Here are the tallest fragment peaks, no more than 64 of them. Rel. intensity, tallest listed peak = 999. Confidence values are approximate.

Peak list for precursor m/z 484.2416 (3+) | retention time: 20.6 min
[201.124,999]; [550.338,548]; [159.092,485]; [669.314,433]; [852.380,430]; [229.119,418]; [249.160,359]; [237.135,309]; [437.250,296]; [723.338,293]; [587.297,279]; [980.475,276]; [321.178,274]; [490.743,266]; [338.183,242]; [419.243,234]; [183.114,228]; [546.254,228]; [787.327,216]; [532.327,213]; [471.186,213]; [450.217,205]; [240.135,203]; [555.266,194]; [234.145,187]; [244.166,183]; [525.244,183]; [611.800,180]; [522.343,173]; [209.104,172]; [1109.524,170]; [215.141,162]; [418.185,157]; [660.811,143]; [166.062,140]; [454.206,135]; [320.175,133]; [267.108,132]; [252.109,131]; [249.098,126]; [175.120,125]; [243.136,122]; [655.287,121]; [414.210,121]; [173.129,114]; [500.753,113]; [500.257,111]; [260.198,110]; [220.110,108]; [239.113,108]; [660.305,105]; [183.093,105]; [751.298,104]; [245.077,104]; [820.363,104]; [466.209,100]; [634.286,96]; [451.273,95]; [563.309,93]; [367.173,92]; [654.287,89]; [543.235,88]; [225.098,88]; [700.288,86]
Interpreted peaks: 201.124 = a2 | 229.119 = b2 | 234.145 = y2 | 321.178 = y3 | 418.185 = y7-17^2 | 450.217 = y4 | 490.743 = y8^2 | 546.254 = y9-18^2 | 555.266 = y9^2 | 563.309 = y5 | 611.800 = y10^2 | 660.305 = y11-18^2 | 660.811 = y11-17^2 | 669.314 = y11^2 | 723.338 = y6 | 852.380 = y7 | 980.475 = y8 | 1109.524 = y9
Likeliest peptide: IDLEKEC(cam)IESSK
Estimated confidence: very strong, 99%
Modified residues: carbamidomethylation on C7
Precursor mass error: +0.6 ppm
Cleavages seen: 10 of 11
Observed mass: 1449.703 Da

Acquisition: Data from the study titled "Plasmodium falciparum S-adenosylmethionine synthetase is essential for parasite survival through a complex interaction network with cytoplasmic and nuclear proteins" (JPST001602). Sample details: organism: Plasmodium falciparum; strain: NF54; extract: streptavidin pull-down of biotinylated proteins; method: nanoLC-MS/MS Orbitrap Exploris 480 DDA positive mode. The peptides result from digestion with trypsin. Fragmented using HCD.